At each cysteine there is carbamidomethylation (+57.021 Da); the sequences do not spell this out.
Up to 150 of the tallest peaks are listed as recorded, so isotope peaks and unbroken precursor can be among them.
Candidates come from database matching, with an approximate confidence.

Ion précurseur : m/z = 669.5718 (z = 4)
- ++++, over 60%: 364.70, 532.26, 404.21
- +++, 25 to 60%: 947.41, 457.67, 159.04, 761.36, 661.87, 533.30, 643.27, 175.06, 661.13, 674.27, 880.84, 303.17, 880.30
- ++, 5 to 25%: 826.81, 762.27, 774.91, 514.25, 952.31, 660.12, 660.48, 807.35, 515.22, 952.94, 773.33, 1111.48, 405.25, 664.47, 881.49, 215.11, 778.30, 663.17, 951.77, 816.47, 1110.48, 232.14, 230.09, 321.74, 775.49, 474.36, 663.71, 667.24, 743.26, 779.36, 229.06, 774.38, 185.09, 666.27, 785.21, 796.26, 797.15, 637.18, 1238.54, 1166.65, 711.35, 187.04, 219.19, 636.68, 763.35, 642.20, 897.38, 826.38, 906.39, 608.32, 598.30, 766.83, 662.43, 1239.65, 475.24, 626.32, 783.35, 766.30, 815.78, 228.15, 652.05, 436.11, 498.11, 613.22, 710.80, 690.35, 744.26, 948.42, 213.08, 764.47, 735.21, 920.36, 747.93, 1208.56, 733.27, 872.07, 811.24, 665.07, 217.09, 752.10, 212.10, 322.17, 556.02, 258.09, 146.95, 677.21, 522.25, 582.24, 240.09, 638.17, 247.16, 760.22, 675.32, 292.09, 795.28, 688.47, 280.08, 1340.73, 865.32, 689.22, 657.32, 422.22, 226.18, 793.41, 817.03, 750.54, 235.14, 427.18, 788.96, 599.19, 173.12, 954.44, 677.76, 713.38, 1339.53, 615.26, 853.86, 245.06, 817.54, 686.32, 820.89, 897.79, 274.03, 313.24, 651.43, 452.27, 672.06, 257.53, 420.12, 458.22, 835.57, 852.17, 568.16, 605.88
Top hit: SRTEAESWYQTKYEE[Methyl]LQQTAGR (favoured) or SRTEAESWYQTKYE[Methyl]ELQQTAGR (outside chance)
Same sequence; the site is what is uncertain.
Taxon: Homo sapiens
What each peak is, taking the likeliest candidate:
175.06 y_1
232.14 y_2
303.17 y_3
404.21 y_4
532.26 y_5
773.33 y_7
1208.56 y_10
783.35 y_13++
674.27 b_6
761.36 b_7
947.41 b_8
1110.48 b_9
1238.54 b_10
1339.53 b_11
215.11 y_2-NH3
643.27 y_6-NH3
657.32 b_6-NH3
159.04 W immonium
405.25 y_4 iso1
533.30 y_5 iso1
675.32 b_6 iso1
762.27 b_7 iso1
948.42 b_8 iso1
1239.65 b_10 iso1
1340.73 b_11 iso1

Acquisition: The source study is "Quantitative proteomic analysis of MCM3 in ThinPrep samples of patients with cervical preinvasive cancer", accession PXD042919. Sample from Homo sapiens. The proteins were cleaved with trypsin. Expect fragment mass errors of up to 0.5 m/z.